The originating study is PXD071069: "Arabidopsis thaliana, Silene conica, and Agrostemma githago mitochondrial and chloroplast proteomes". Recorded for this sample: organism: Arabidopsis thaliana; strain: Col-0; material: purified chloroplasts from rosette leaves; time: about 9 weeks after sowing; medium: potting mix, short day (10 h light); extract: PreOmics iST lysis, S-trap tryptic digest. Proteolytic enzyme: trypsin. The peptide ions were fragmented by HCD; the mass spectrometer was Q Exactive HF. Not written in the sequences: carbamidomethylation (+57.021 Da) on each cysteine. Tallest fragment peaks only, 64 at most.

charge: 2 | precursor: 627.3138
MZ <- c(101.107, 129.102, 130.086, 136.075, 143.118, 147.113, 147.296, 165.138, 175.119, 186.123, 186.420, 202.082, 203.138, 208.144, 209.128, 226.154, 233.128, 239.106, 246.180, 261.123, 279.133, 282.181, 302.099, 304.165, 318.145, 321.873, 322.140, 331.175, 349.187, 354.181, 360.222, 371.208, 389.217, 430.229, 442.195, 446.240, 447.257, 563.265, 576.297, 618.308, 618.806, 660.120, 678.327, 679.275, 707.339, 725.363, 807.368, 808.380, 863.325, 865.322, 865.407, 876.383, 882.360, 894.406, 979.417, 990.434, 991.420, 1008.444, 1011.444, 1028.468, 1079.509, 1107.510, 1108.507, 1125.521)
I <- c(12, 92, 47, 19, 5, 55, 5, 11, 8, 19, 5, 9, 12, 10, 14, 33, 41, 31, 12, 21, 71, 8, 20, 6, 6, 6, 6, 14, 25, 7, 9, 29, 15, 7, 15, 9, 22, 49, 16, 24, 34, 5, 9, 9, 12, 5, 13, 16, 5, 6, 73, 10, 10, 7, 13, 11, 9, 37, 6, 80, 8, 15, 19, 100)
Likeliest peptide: KPYGTMESNVK
Assignment confidence: secure
PTMs: none
Molecular formula: C54H88N14O18S
Calculated mass: 1252.6122 Da
Mass error: +0.7 ppm
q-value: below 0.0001
Order not shown by the fragments: none
Marked peaks: 147.113: y1 +K | 246.180: y2 +V | 360.222: y3 +N | 447.257: y4 +S | 576.297: y5 +E | 707.339: y6 +M | 808.380: y7 +T | 865.407: y8 +G | 1028.468: y9 +Y | 1125.521: y10 +P | 563.265: y10++ | 226.154: b2 +KP | 389.217: b3 +Y | 446.240: b4 +G | 678.327: b6 +TM | 807.368: b7 +E | 894.406: b8 +S | 1008.444: b9 +N | 1107.510: b10 +V | 129.102: y1-H2O | 130.086: y1-NH3 | 430.229: y4-NH3 | 1011.444: y9-NH3 | 208.144: b2-H2O | 209.128: b2-NH3 | 371.208: b3-H2O | 876.383: b8-H2O | 990.434: b9-H2O | 991.420: b9-NH3 | 101.107: a1 | 1079.509: a10 | 618.308: p-H2O++ | 202.082: internal-SN | 233.128: internal-PY-CO | 261.123: internal-PY | 318.145: internal-PYG | 322.140: internal-YGT | 679.275: internal-PYGTME | 136.075: immonium Y | 618.806: p-H2O++ isotope | 1108.507: b10 isotope